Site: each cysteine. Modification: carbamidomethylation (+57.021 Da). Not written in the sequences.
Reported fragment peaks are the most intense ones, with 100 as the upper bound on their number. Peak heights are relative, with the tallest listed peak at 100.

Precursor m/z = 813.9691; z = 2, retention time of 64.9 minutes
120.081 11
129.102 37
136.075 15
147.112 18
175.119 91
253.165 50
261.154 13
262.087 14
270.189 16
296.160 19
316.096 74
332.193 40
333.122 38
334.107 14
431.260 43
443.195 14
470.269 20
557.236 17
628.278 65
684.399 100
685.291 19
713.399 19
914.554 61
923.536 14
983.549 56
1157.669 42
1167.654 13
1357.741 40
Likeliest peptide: IRAESGVPIIMLTAR
Probability: 0.65
Could also be: IRAESGVPILMLTAR [0.25]
Observed mass: 1625.924 Da
Labelled peaks for the leading candidate: y1 = 175.12, y8 = 914.55, b2-17 = 253.17, y11 = 1157.67, y13 = 1357.74, b4 = 470.27, b7 = 713.40, b2 = 270.19, b9 = 923.54, b11 = 1167.65
Likely interfering peptide: QIAM[Oxidation]NAGLEPGVVANK (2+, m/z 814.43): y1 = 147.11, y2 = 261.15, y3 = 332.19, y4 = 431.26, y7 = 684.40, y10 = 983.55

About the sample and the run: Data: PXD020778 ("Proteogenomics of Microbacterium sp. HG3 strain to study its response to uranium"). Taxonomy: Microbacterium sp. Sample details: strain: HG3. Protease for the digest: trypsin. Data acquired on Q Exactive HF.